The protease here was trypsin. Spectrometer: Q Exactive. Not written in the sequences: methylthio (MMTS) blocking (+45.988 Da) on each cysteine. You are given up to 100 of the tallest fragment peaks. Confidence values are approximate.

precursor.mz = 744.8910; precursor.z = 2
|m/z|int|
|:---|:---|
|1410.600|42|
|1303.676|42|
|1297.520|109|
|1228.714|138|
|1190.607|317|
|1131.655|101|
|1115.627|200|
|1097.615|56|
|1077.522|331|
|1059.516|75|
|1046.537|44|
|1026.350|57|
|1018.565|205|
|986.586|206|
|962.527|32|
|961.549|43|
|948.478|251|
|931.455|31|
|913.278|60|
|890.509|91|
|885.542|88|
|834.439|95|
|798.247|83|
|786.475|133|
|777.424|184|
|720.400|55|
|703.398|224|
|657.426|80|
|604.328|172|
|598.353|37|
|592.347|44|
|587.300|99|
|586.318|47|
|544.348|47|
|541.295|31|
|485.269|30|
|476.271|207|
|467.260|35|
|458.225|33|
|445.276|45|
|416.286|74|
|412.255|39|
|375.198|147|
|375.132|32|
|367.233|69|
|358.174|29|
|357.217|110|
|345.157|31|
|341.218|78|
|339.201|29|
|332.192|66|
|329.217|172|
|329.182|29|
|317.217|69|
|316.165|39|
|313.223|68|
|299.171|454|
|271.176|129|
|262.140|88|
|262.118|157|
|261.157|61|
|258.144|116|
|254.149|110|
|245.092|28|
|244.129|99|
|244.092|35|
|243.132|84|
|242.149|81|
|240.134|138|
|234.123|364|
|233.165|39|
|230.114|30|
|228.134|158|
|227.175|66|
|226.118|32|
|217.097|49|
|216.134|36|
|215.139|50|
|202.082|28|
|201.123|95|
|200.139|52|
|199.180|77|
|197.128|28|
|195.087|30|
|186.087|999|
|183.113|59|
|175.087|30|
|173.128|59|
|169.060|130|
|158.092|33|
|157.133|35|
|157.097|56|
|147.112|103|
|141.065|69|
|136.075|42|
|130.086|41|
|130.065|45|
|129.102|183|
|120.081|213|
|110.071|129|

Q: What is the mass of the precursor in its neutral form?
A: Taking the proton mass 1.00728 off the m/z and then multiplying by 2 gives 1487.767 Da.

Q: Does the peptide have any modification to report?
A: No, there is none to report.

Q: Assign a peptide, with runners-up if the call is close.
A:
- ANILENMVQTLDK | secure

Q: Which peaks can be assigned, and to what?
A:
mz,ion
129.10,y1-H2O
130.09,y1-NH3
147.11,y1
158.09,a2
169.06,b2-NH3
186.09,b2
197.13,int. TL-H2O
199.18,int. IL-CO
200.14,int. NI-CO
215.14,int. TL
227.18,int. IL
228.13,int. NI
230.11,int. QT
243.13,int. LE
244.09,int. EN
244.13,y2-H2O
262.14,y2
271.18,a3
299.17,b3
329.18,int. VQT
341.22,int. NIL
345.16,int. NMV
357.22,y3-H2O
375.13,int. ENM
412.26,b4
458.23,int. QTLD
476.27,y4
541.30,b5
586.32,y5-H2O
587.30,y5-NH3
604.33,y5
703.40,y6
834.44,y7
931.46,y8-NH3
948.48,y8
1059.52,y9-H2O
1077.52,y9
1190.61,y10

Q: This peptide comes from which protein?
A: Coatomer subunit beta (SEC26, P41810), residues 437 to 449.

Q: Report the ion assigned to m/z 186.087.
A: m/z 186.087: b2, the first 2 residues (AN), charge 1+.

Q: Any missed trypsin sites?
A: None were missed.

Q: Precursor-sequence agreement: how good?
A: Expected m/z 744.8900; deviation +1.4 ppm.